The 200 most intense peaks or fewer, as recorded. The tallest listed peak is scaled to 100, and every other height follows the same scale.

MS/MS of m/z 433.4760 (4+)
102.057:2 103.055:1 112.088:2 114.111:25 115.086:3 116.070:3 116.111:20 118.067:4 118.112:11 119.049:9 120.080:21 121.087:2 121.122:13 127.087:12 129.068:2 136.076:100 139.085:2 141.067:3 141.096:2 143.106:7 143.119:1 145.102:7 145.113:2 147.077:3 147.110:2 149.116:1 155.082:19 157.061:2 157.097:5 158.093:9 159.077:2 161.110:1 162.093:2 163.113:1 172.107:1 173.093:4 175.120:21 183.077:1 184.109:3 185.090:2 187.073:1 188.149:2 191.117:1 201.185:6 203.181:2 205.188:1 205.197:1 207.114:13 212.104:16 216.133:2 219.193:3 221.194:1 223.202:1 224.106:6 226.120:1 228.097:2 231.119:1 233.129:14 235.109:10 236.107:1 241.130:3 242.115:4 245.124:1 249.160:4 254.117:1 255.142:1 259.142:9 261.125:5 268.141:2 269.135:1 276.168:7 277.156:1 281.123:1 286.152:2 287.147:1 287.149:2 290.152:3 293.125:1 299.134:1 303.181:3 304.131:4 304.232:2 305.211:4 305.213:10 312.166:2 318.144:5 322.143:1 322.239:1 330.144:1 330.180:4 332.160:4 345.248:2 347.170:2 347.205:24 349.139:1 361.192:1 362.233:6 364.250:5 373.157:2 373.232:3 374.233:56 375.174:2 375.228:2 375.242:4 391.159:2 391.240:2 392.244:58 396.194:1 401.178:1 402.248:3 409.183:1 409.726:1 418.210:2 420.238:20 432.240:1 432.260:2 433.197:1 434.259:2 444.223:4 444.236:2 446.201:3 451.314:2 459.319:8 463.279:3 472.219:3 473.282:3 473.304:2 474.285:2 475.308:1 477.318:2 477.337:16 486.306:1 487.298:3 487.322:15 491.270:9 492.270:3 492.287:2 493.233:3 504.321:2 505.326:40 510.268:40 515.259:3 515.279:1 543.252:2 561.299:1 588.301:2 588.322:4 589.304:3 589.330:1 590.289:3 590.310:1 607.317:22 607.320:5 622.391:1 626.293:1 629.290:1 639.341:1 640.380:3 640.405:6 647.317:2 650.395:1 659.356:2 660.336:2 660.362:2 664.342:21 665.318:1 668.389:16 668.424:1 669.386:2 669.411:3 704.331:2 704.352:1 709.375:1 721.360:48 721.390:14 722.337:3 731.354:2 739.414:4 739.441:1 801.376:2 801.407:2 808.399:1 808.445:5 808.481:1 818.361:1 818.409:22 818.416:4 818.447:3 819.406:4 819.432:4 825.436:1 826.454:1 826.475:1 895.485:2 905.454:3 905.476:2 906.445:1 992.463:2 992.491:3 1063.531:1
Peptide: [iTRAQ8plex]-SLYASSPGGPYATR (confidence 99%)
Mods: an iTRAQ 8-plex tag on the N-terminus
Chemical formula: C70[13C]7H119N20[15N]O24
Mass error: -11.1 ppm
Intensity explained: 61%
Cleavages seen: 13 of 13
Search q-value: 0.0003
Neutral mass: 1729.875 Da
Annotation:
112.088 imm(R-NH3)
114.111 tag reporter
116.111 tag reporter
118.112 tag reporter
121.122 tag reporter
127.087 internal-PG-CO
136.076 imm(Y)
141.067 internal-AS-H2O
155.082 internal-PG
157.097 internal-SP-CO
158.093 y1-NH3
159.077 internal-AS
173.093 internal-AT
175.120 y1
185.090 internal-SP
207.114 internal-YA-CO
212.104 internal-PGG
233.129 internal-PY-CO
235.109 internal-YA
242.115 internal-SPG
249.160 internal-LY-CO
259.142 y2-NH3
261.125 internal-PY
276.168 y2
277.156 internal-LY
299.134 internal-SPGG
305.213 intact tag
318.144 internal-GPY
330.180 y3-NH3
332.160 internal-PYA
347.205 y3
361.192 y7++
364.250 a1
392.244 b1
444.223 y9-H2O++
472.219 internal-PGGPY
477.337 a2
487.322 b2-H2O
493.233 y4-NH3
505.326 b2
510.268 y4
589.304 y5-H2O
590.289 y5-NH3
590.310 y5-H2O isotope
607.320 y5
640.405 a3
647.317 y6-NH3
664.342 y6
668.389 b3
669.386 b3 isotope
704.331 y7-NH3
721.360 y7
739.441 b4
801.376 y8-NH3
808.445 b5-H2O
818.416 y8
826.454 b5
895.485 b6-H2O
905.454 y9
992.491 y10
1063.531 y11

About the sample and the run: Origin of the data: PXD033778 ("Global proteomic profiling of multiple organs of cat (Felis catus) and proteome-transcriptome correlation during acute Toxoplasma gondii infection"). The sample originates from Felis catus. The sample: time: 7 days post-infection. The digest was prepared with trypsin. Spectrometer: TripleTOF 5600.